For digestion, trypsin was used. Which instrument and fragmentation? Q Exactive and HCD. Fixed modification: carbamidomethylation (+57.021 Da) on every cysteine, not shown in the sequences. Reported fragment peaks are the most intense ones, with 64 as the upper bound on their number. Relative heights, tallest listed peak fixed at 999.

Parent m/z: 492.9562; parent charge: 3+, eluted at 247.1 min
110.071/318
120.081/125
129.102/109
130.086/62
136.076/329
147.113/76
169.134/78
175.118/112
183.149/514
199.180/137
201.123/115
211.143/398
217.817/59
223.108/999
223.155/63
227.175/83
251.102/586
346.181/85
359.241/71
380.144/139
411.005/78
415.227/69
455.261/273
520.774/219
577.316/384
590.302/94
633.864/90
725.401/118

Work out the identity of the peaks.
183.149 -> a2+, 211.143 -> b2+, 577.316 -> y10++, 110.071 -> imm H, 455.261 -> y12+++, 520.774 -> y9++, 725.401 -> y6+, 175.118 -> y1+, 633.864 -> y11++, 359.241 -> y3+

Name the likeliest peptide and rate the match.
IPLLSDITHQIAR
Estimated confidence: high, 99%
Also possible: none in contention